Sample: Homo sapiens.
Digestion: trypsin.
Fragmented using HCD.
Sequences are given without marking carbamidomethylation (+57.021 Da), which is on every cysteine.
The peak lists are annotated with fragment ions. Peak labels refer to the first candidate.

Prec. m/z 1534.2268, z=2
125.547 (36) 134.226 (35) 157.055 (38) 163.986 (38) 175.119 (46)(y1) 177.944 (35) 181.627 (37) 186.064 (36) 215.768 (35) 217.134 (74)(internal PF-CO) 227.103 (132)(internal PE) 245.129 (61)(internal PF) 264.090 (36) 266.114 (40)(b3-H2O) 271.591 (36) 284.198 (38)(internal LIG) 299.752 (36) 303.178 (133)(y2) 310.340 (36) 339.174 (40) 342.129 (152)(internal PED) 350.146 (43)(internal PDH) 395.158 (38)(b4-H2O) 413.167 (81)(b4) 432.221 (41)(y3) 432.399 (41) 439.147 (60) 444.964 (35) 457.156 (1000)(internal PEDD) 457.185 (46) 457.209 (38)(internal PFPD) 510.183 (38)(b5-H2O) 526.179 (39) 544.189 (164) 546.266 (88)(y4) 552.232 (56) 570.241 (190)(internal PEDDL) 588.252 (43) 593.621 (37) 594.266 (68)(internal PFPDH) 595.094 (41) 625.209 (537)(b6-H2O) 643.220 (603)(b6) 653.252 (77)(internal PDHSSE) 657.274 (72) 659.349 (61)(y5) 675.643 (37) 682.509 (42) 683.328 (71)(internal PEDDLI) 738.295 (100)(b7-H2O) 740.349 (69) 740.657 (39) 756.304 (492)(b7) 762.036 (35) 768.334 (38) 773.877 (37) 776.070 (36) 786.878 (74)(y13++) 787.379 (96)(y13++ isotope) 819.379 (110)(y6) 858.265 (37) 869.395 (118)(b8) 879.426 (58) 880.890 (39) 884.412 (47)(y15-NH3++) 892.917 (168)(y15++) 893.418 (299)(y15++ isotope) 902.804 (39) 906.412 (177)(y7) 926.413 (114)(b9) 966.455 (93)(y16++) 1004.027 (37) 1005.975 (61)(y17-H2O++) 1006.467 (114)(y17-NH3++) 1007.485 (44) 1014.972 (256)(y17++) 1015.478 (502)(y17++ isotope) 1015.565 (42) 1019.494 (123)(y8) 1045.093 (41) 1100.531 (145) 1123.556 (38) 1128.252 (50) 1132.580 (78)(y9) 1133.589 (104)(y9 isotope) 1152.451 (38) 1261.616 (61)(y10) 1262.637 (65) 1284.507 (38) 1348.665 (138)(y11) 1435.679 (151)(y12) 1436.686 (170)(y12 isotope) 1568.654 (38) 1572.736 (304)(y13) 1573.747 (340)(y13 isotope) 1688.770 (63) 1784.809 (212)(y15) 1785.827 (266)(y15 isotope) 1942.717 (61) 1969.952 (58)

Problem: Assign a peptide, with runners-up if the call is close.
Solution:
1. [Acetyl]-GSPEDDLIGIPFPDHSSELLSCLNEQR (0.99)

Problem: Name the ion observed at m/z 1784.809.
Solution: The annotation at m/z 1784.809 is y15, which stands for the last 15 residues (PDHSSELLSCLNEQR), charge 1+.

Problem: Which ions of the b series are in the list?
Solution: b4, b6, b7, b8 and b9.

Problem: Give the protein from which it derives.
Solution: Zinc finger and BTB domain-containing protein 7B (ZBTB7B, O15156), residues 2 to 28.

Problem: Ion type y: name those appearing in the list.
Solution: y1, y2, y3, y4, y5, y6, y7, y8, y9, y10, y11, y12, y13, y15, y16 and y17.